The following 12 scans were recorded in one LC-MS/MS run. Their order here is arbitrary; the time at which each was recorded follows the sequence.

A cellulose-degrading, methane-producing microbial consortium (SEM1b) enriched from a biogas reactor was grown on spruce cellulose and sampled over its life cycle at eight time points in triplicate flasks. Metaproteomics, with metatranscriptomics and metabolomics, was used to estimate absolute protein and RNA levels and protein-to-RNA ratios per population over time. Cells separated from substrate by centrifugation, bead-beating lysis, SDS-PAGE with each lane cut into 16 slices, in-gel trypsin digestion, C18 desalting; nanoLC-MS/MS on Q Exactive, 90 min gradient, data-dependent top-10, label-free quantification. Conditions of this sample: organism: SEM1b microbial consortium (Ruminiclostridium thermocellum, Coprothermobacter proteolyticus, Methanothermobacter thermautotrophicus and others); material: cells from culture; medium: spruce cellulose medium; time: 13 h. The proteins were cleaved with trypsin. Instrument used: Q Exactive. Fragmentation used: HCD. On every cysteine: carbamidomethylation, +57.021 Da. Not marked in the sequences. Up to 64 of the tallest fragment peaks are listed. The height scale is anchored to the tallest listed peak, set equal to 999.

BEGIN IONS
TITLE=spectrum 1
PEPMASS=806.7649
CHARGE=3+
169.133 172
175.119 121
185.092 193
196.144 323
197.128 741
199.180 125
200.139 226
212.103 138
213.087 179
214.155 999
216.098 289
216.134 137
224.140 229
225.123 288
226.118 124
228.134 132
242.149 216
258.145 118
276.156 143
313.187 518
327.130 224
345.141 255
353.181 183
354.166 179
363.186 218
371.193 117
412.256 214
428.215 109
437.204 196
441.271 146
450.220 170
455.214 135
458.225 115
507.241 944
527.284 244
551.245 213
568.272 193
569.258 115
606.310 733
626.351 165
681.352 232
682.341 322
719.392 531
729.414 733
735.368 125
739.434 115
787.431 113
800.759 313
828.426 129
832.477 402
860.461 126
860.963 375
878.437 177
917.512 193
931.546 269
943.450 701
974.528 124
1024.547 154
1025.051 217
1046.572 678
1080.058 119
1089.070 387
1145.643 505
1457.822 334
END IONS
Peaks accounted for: int PS (185.092), int NI-CO (200.139), int DP (213.087), a_2 (214.155), int TN (216.098), int SK (216.134), b_2-H2O (224.140), b_2-NH3 (225.123), int NI (228.134), b_2 (242.149), y_2-H2O (258.145), y_2 (276.156), int PSK (313.187), int ETN-H2O (327.130), int ETN (345.141), b_3-H2O (353.181), b_3-NH3 (354.166), y_3 (363.186), b_3 (371.193), int PSKV (412.256), int DPSK (428.215), int DVLL (441.271), y_4 (450.220), b_4-NH3 (455.214), int IETN (458.225), y_5 (507.241), int PSKVD (527.284), b_5-H2O (568.272), b_5-NH3 (569.258), y_6 (606.310), int PSKVDV (626.351), b_6-H2O (681.352), b_6-NH3 (682.341), y_7 (719.392), y_14^2+ (729.414), b_13-H2O^2+ (735.368), prec-H2O^3+ (800.759), b_7-H2O (828.426), y_8 (832.477), y_16^2+ (860.461), y_9 (931.546), b_8-H2O (943.450), y_19^2+ (1024.547), y_19^2+ 13C (1025.051), y_10 (1046.572), y_20-H2O^2+ (1080.058), y_20^2+ (1089.070), y_11 (1145.643), y_14 (1457.822)
Match: QIETNIFDPSKVDVLLVGSSEK 99%
Eluted at 47.5 min

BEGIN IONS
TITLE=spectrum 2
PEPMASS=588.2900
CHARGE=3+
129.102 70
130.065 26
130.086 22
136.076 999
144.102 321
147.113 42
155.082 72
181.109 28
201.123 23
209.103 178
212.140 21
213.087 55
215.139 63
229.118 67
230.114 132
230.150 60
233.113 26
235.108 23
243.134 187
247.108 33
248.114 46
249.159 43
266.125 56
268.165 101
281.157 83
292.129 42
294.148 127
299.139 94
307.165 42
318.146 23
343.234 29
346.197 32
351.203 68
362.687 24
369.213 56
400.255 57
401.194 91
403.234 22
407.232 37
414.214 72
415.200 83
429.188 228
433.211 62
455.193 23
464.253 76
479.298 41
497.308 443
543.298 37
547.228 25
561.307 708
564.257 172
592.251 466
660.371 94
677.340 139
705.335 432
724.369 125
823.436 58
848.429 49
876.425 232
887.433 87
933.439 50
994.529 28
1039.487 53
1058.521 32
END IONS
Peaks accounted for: y_1-H2O (129.102), y_1-NH3 (130.086), immonium Y (136.076), y_1 (147.113), y_2-CH4SO (230.150), y_5-CH4SO^2+ (249.159), int PGL (268.165), y_5^2+ (281.157), y_2 (294.148), int YPG (318.146), y_3-CH4SO (343.234), y_6^2+ (362.687), y_4-CH4SO (400.255), y_3 (407.232), int PGLM(ox) (415.200), y_4 (464.253), y_5-CH4SO (497.308), y_5 (561.307), y_6-CH4SO (660.371), y_6 (724.369), y_7-CH4SO (823.436), a_7 (848.429), b_7 (876.425), y_7 (887.433), b_8 (1039.487)
Match: HIGYYIEYYPGLM(ox)K 99%
Eluted at 31.8 min

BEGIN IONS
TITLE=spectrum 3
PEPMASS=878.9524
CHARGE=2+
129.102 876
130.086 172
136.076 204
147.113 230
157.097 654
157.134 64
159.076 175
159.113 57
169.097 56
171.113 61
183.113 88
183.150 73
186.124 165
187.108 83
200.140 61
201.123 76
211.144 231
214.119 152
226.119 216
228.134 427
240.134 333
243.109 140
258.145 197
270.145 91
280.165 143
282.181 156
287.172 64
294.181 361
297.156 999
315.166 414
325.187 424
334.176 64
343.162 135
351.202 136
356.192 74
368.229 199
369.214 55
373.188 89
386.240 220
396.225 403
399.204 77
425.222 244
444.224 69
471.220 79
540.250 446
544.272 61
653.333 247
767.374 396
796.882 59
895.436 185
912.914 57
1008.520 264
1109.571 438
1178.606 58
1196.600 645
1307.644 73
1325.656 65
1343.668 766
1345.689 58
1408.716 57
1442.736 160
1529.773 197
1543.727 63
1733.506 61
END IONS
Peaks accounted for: a_2 (129.102), y_1-NH3 (130.086), y_1 (147.113), b_2 (157.097), int AS (159.076), int SV-CO (159.113), int SV-H2O (169.097), int VA (171.113), int SV (187.108), a_3 (200.140), b_3 (228.134), int VAS-H2O (240.134), int QN (243.109), int VAS (258.145), a_4 (287.172), y_2 (294.181), b_4-H2O (297.156), b_4 (315.166), int SVF (334.176), int NID (343.162), int LQN (356.192), b_5-H2O (396.225), y_3 (425.222), int QNID (471.220), y_4 (540.250), y_5 (653.333), y_6 (767.374), y_7 (895.436), y_8 (1008.520), y_9 (1109.571), y_10 (1196.600), y_11-H2O (1325.656), y_11 (1343.668), y_12 (1442.736), y_13 (1529.773)
Match: GVASVFSTLQNIDMFK 99%
Eluted at 55.0 min

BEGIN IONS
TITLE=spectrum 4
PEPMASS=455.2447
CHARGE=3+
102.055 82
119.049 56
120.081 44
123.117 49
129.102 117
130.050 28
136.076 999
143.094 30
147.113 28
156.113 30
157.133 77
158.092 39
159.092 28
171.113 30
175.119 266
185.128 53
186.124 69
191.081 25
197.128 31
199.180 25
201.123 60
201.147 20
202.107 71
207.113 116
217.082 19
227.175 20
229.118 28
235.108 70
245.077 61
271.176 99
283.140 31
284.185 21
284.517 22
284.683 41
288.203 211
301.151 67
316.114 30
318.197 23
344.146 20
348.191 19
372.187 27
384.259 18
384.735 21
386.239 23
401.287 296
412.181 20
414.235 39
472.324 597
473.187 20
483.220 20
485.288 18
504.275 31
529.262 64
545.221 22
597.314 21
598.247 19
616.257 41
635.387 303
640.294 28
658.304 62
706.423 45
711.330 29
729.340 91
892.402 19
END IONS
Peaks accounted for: immonium E (102.055), immonium Y (136.076), int AI-CO (157.133), y_1-NH3 (158.092), y_1 (175.119), int AI (185.128), b_2 (186.124), int IL-CO (199.180), int DI-CO (201.123), y_3^2+ (201.147), int AY-CO (207.113), int DE-CO (217.082), int IL (227.175), int DI (229.118), int AY (235.108), int DE (245.077), y_2-NH3 (271.176), b_3-H2O (283.140), y_2 (288.203), b_3 (301.151), int DEA (316.114), y_5^2+ (318.197), int DID (344.146), int YAI (348.191), y_3-NH3 (384.259), a_4 (386.239), y_3 (401.287), b_4 (414.235), y_4 (472.324), int DIDE (473.187), b_5 (529.262), y_5 (635.387), b_6-H2O (640.294), b_6 (658.304), y_6 (706.423), b_7-H2O (711.330), b_7 (729.340), b_8 (892.402)
Match: GKDIDEAYAILR 99%
Eluted at 22.3 min

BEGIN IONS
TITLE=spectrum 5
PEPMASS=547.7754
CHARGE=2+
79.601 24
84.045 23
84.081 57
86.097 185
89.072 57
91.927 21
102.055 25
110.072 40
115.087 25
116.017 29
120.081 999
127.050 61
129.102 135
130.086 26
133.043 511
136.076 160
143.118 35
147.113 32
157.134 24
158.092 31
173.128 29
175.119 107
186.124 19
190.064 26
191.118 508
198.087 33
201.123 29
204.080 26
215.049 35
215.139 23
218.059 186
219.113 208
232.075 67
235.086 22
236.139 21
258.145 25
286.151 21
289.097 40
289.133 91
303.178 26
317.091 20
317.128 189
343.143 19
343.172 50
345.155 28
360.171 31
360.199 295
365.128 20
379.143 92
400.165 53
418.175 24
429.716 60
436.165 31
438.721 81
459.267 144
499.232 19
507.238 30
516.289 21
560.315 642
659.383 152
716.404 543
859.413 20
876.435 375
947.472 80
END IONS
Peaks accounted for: immonium F (120.081), immonium C(cam) (133.043), y_1-NH3 (158.092), int VT-CO (173.128), y_1 (175.119), int CG-CO (190.064), a_2 (191.118), int VT (201.123), int AC-CO (204.080), int CG (218.059), b_2 (219.113), int AC (232.075), int GVT (258.145), y_3-NH3 (286.151), int ACG (289.097), y_3 (303.178), int CGV (317.128), y_4-NH3 (343.172), y_4 (360.199), b_3 (379.143), int CGVT (418.175), y_9-H2O^2+ (429.716), b_4 (436.165), y_9^2+ (438.721), y_5 (459.267), y_6 (560.315), y_7 (659.383), y_8 (716.404), y_9-NH3 (859.413), y_9 (876.435), y_10 (947.472)
Match: FACGVTVGGAR 99%
Eluted at 15.0 min

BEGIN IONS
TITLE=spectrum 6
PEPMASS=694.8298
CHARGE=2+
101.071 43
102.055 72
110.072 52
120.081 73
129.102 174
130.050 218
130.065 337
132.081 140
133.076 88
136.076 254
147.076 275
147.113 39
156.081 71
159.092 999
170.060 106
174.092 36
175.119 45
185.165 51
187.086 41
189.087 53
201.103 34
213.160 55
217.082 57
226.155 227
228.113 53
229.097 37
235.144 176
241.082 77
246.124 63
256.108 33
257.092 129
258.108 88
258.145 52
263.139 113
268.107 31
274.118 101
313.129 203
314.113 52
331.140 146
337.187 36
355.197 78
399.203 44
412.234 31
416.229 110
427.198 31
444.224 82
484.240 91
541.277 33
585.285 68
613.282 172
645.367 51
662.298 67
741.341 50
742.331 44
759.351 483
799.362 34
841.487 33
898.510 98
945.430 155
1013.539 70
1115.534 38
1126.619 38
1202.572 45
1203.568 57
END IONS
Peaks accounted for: immonium Q (101.071), immonium E (102.055), y_1-NH3 (130.050), y_1 (147.076), immonium W (159.092), int PK (226.155), a_2 (246.124), b_2-H2O (256.108), y_2-H2O (258.108), int KE (258.145), b_2 (274.118), b_3-H2O (313.129), b_3 (331.140), int PKE-H2O (337.187), int PKE (355.197), int WPK (412.234), a_4 (416.229), b_4 (444.224), b_8-NH3^2+ (484.240), int WPKE (541.277), b_10-NH3^2+ (613.282), y_5 (662.298), y_6-H2O (741.341), y_6-NH3 (742.331), y_6 (759.351), y_7 (945.430), y_9 (1115.534), y_10 (1202.572), y_10 13C (1203.568)
Match: WSGLWPKEEEQ 99%
Eluted at 27.6 min

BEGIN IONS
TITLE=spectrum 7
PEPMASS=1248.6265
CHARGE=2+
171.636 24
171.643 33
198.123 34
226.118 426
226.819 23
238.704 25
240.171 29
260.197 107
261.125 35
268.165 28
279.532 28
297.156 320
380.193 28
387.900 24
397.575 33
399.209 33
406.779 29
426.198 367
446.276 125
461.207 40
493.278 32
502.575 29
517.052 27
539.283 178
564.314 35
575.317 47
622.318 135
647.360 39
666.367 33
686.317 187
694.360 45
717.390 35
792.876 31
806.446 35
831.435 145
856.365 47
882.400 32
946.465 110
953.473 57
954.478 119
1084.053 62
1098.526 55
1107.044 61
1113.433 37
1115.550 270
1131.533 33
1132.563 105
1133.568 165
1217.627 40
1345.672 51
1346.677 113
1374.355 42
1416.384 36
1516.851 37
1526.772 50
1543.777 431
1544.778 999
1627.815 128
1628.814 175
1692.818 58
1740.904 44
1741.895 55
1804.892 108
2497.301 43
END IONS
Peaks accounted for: a_3 (240.171), y_2 (260.197), b_3 (268.165), int PQA (297.156), int PQAE (426.198), y_3 (446.276), int AELM(ox) (461.207), b_5 (493.278), int PQAEL (539.283), b_6 (564.314), y_4 (575.317), int PQAELM(ox) (686.317), y_6 (717.390), b_8 (806.446), y_7 (831.435), y_8 (946.465), b_9 (953.473), y_10 (1132.563), b_11-H2O (1133.568), y_13 (1345.672), b_14-H2O (1346.677), y_15 (1543.777)
Match: GPIPQAELM(ox)PTGGVSVDNAAEWIK 99%
Eluted at 43.1 min

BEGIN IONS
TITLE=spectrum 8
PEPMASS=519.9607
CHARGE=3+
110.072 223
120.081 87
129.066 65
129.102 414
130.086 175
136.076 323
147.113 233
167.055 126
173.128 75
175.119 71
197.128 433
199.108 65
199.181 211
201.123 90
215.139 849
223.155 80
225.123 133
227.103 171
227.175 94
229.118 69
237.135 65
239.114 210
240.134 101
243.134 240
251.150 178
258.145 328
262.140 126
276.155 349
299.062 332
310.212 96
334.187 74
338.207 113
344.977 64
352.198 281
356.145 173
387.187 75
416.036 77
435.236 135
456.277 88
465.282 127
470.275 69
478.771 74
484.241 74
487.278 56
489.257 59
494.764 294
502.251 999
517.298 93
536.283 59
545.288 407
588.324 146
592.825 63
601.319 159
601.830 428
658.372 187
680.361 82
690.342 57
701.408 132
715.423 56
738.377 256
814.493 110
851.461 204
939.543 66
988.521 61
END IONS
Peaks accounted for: immonium H (110.072), y_1-H2O (129.102), y_1-NH3 (130.086), y_1 (147.113), int VP (197.128), int PE-CO (199.108), int LI-CO (199.181), a_2 (215.139), int HL-CO (223.155), b_2-H2O (225.123), int PE (227.103), int LI (227.175), int HV (237.135), int TH (239.114), b_2 (243.134), int HL (251.150), y_2-H2O (258.145), y_2 (276.155), int HVP (334.187), b_3-H2O (338.207), int LTH (352.198), int PEE (356.145), y_3-H2O (387.187), int ILTH (465.282), b_8-H2O^2+ (470.275), y_4-H2O (484.241), int HLHV (487.278), int THLH (489.257), y_8^2+ (494.764), y_4 (502.251), y_9-H2O^2+ (536.283), y_9^2+ (545.288), y_10-H2O^2+ (592.825), y_5 (601.319), y_10^2+ (601.830), y_11^2+ (658.372), y_6 (738.377), y_7 (851.461), b_8-H2O (939.543), y_8 (988.521)
Match: ELILTHLHVPEEK 99%
Eluted at 21.6 min

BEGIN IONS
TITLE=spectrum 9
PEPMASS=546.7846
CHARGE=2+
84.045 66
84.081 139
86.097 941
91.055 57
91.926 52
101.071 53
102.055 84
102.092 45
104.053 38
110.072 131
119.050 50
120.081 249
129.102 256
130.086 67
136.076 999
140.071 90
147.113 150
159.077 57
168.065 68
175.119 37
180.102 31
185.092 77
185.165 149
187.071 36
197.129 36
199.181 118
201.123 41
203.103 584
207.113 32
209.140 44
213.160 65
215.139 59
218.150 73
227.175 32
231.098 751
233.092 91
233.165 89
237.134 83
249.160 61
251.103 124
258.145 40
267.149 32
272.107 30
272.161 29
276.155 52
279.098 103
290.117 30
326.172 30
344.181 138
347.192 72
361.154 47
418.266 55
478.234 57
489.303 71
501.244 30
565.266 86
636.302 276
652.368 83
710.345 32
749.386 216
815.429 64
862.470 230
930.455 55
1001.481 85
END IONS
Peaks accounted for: immonium E-H2O (84.045), immonium K-NH3 (84.081), immonium L/I (86.097), immonium E (102.055), immonium M (104.053), y_1-H2O (129.102), y_1-NH3 (130.086), y_1 (147.113), int AS (159.077), int LI-CO (199.181), a_2 (203.103), int LI (227.175), b_2 (231.098), y_2-H2O (258.145), int ASM-H2O (272.107), int IAS (272.161), y_2 (276.155), int ASM (290.117), b_3-H2O (326.172), b_3 (344.181), y_3 (347.192), int ASMA (361.154), y_4 (478.234), y_5 (565.266), y_6 (636.302), y_7 (749.386), y_8 (862.470)
Match: TELIASMAEK 99%
Eluted at 19.3 min

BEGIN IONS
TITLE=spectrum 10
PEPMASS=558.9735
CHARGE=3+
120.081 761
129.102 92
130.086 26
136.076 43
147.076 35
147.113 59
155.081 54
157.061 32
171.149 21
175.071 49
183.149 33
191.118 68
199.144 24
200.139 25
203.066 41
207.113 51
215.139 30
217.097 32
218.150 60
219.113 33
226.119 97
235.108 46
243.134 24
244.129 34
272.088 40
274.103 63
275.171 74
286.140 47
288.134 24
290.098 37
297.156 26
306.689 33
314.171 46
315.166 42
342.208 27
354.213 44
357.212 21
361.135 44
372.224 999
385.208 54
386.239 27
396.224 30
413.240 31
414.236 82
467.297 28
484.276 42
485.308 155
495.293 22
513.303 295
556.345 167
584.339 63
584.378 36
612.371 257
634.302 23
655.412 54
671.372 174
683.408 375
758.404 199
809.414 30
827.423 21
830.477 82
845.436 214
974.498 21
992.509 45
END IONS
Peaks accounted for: immonium F (120.081), y_1-H2O (129.102), y_1-NH3 (130.086), int SS-CO (147.076), y_1 (147.113), int PG (155.081), int SS-H2O (157.061), int VV-CO (171.149), int SS (175.071), int AF-CO (191.118), int VV (199.144), b_2 (200.139), int SD (203.066), int FS-CO (207.113), int FS-H2O (217.097), y_2 (218.150), int AF (219.113), int PGA (226.119), int FS (235.108), int SSD-H2O (272.088), int SDA (274.103), y_3 (275.171), int ADV (286.140), int SSD (290.098), b_3-H2O (297.156), b_6^2+ (306.689), int DVV (314.171), b_3 (315.166), b_7^2+ (342.208), y_4-H2O (354.213), int SSDA (361.135), y_4 (372.224), int ADVV (385.208), a_4 (386.239), b_4-H2O (396.224), int DVVV (413.240), b_4 (414.236), y_5 (485.308), b_5-H2O (495.293), b_5 (513.303), y_6 (556.345), a_6 (584.378), b_6 (612.371), a_7 (655.412), y_7 (671.372), b_7 (683.408), y_8 (758.404), y_9-H2O (827.423), b_8 (830.477), y_9 (845.436), y_10-H2O (974.498), y_10 (992.509)
Match: KADVVVAFSSDALPGAK 99%
Eluted at 25.4 min

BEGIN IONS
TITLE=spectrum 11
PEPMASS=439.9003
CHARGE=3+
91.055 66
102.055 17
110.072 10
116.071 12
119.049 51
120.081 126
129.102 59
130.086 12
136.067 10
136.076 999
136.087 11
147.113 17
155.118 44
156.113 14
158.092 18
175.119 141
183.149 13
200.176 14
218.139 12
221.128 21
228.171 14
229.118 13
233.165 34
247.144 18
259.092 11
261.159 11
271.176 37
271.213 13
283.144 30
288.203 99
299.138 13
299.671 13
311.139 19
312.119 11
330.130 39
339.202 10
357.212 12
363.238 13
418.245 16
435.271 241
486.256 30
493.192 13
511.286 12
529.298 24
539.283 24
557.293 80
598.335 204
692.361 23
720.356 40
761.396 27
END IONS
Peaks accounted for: immonium E (102.055), immonium F (120.081), immonium Y (136.076), y_1-NH3 (158.092), y_1 (175.119), a_2 (200.176), y_3^2+ (218.139), b_2 (228.171), int VE (229.118), int FL-CO (233.165), int EE (259.092), int FL (261.159), y_2-NH3 (271.176), int YF-CO (283.144), y_2 (288.203), y_4^2+ (299.671), int YF (311.139), int EEA-H2O (312.119), int EEA (330.130), b_3-H2O (339.202), b_3 (357.212), y_3-NH3 (418.245), y_3 (435.271), b_4 (486.256), int EEAY (493.192), a_5 (529.298), b_5-H2O (539.283), b_5 (557.293), y_4 (598.335), a_6 (692.361), b_6 (720.356), y_5 (761.396)
Match: KVEEAYYFLR 99%
Eluted at 21.5 min

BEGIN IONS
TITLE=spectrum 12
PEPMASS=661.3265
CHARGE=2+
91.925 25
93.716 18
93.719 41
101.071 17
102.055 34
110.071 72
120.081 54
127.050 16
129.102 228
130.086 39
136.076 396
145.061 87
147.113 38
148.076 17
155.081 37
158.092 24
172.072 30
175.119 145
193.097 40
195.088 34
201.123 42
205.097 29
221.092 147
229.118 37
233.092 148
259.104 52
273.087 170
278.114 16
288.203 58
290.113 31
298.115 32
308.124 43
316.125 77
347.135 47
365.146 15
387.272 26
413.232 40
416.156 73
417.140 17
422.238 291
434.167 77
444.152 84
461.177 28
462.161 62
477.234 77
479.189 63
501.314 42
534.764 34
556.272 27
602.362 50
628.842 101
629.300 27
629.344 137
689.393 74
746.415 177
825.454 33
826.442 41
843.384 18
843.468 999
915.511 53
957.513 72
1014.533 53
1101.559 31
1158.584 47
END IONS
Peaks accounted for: int GS-H2O (127.050), immonium Y (136.076), int GS (145.061), int PG (155.081), y_1-NH3 (158.092), int GN (172.072), y_1 (175.119), a_2 (193.097), b_2 (221.092), int SGN (259.104), y_2 (288.203), b_3-H2O (290.113), b_3 (308.124), int GSGN (316.125), b_4-H2O (347.135), b_4 (365.146), y_3 (387.272), y_8-H2O^2+ (413.232), y_8^2+ (422.238), b_5-H2O (461.177), b_5-NH3 (462.161), b_5 (479.189), y_4 (501.314), int PGSTNV (556.272), y_5 (602.362), y_6 (689.393), y_7 (746.415), y_8-H2O (825.454), y_8-NH3 (826.442), y_8 (843.468), y_9 (957.513), y_10 (1014.533), y_11 (1101.559), y_12 (1158.584)
Match: YGSGNPGSTNVLR 99%
Eluted at 13.9 min